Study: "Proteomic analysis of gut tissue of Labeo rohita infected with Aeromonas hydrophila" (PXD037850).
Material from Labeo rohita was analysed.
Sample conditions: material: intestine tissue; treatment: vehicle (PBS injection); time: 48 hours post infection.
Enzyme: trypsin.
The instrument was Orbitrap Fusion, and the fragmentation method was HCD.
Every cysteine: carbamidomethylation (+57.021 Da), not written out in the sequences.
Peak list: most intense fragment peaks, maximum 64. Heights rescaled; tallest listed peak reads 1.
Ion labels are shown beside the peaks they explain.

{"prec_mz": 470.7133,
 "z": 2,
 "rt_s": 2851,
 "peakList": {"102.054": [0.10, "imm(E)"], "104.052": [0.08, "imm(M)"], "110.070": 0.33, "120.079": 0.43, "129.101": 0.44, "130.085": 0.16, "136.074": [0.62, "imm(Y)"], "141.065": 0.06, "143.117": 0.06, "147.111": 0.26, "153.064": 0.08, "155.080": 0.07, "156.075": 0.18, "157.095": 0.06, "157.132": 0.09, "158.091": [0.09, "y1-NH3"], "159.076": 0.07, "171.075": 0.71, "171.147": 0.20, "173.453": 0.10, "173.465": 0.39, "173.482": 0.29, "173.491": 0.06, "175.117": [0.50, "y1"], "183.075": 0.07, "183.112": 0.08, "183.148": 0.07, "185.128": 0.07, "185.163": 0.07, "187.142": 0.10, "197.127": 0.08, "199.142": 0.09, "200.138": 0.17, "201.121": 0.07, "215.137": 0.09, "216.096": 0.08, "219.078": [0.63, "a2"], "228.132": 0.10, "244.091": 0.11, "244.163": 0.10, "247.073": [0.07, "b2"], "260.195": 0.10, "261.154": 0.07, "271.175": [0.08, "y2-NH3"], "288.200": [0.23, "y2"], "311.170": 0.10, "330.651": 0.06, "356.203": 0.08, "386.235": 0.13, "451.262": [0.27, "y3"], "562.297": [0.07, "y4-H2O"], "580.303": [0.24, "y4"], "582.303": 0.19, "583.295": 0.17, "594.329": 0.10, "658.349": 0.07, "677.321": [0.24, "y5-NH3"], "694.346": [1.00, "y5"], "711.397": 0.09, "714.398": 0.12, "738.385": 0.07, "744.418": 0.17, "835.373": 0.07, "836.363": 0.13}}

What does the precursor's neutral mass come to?
It comes to 939.412 Da, via (m/z − 1.00728) × 2.

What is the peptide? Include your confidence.
DMNEYIR
How sure: near certain

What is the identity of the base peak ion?
That peak, m/z 694.346, is y5: the last 5 residues (NEYIR), charge 1+.

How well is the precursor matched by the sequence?
A theoretical m/z of 470.7133 puts the error at 0.0 ppm.

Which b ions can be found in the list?
b2.